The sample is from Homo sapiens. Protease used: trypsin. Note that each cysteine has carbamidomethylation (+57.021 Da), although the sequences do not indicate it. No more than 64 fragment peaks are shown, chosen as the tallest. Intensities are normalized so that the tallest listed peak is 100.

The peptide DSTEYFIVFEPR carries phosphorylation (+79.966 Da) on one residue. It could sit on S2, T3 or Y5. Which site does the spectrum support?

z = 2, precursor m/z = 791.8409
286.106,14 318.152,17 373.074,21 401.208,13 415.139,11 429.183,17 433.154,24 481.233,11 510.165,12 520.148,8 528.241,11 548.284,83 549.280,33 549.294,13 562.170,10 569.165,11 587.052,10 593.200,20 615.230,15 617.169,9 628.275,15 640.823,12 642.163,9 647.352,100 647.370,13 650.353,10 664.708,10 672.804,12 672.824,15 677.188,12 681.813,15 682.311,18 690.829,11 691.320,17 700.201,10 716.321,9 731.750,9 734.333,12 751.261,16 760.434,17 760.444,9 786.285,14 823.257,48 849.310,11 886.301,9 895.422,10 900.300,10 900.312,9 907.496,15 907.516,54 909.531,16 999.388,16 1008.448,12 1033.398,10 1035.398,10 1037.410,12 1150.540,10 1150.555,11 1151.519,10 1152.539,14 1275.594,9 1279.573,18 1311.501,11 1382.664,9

The observation of b4 at 433.154, y8 at 1150.540 and y9 at 1279.573 is consistent with Y5 and inconsistent with T3. b4 at 433.154, y8 at 1150.540 and y9 at 1279.573: consistent with Y5, not with S2. The peptide is DSTEY[+79.9663]FIVFEPR; the site is Y5.

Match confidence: 90%
Peaks accounted for:
286.106,b3-H2O
401.208,y3
415.139,b4-H2O
433.154,b4
520.148,internal EY[+79.9663]F
548.284,y4
647.352,y5
681.813,y10-H2O 2+
682.311,y10-NH3 2+
734.333,y11 2+
760.434,y6
823.257,b6
907.496,y7
1035.398,b8
1150.540,y8
1279.573,y9
1311.501,b10